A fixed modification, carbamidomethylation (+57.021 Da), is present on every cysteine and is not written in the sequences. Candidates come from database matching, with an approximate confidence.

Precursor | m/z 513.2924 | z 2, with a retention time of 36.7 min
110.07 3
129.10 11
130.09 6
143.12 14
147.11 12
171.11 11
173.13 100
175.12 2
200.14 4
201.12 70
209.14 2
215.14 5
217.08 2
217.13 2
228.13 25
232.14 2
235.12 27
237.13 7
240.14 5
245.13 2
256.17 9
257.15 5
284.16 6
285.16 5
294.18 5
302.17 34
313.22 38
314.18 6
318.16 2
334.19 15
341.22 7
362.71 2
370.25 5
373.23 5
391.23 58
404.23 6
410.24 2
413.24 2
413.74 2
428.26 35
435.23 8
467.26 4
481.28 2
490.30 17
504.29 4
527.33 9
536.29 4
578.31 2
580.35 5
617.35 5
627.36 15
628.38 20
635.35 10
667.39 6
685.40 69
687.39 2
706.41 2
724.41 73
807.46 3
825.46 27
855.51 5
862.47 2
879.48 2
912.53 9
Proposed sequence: SLTPHVPFK
Chance of being right: 0.99
Calculated monoisotopic mass: 1024.5706 Da | Matched intensity: 64% | Cleavages seen: 7 of 8
Assigned peaks:
110.07: immonium H
129.10: y1-H2O
130.09: y1-NH3
147.11: y1
173.13: a2
201.12: b2
209.14: int HV-CO
215.14: int LT
217.13: int PF-CO
235.12: int PH
237.13: int HV
245.13: int PF
284.16: b3-H2O
294.18: y2
302.17: b3
314.18: y5^2
334.19: int PHV
362.71: y6^2
373.23: y3-H2O
391.23: y3
404.23: y7-H2O^2
413.24: y7^2
435.23: int TPHV
490.30: y4
504.29: prec-H2O^2
536.29: b5
578.31: int PHVPF
617.35: b6-H2O
627.36: y5
635.35: b6
724.41: y6
807.46: y7-H2O
825.46: y7

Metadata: The sample analysed here came from Homo sapiens. Precursor fragmentation: HCD.